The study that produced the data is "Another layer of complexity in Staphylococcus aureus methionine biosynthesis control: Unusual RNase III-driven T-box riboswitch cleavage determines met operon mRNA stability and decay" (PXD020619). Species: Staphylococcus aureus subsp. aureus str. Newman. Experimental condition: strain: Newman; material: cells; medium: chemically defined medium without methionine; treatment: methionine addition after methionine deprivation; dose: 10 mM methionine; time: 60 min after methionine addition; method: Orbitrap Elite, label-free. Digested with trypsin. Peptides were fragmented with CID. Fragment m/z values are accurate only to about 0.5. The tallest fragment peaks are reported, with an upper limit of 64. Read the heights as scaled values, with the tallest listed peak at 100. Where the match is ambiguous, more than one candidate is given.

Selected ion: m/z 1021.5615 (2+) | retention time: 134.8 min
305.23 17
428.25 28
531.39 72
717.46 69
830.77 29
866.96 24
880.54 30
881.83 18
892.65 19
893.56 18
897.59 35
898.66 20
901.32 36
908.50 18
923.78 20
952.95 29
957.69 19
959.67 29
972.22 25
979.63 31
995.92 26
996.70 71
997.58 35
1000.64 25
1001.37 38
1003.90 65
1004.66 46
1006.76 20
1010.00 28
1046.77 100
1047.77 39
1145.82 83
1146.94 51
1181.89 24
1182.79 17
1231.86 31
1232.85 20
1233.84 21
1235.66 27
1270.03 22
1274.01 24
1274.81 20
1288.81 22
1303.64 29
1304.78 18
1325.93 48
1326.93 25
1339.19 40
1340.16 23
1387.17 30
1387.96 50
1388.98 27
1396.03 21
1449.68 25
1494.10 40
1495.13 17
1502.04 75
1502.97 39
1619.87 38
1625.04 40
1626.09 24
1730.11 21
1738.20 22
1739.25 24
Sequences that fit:
#1 [+57.0215]-AIADINNQVSELSVLIASK: 65%
#2 none of these: 35%
Fragment assignments: 305.23 y3 | 428.25 b4 | 531.39 y5 | 717.46 y7 | 830.77 y8 | 880.54 b8-NH3 | 897.59 b8 | 898.66 b8 M+1 | 901.32 y17 2+ | 957.69 y18 2+ | 959.67 y9 | 979.63 b9-NH3 | 996.70 b9 | 997.58 b9 M+1 | 1046.77 y10 | 1047.77 y10 M+1 | 1145.82 y11 | 1146.94 y11 M+1 | 1274.01 y12 | 1274.81 y12 M+1 | 1325.93 b12 | 1326.93 b12 M+1 | 1387.96 y13 | 1388.98 y13 M+1 | 1502.04 y14 | 1502.97 y14 M+1 | 1625.04 b15 | 1626.09 b15 M+1 | 1730.11 y16 | 1738.20 b16 | 1739.25 b16 M+1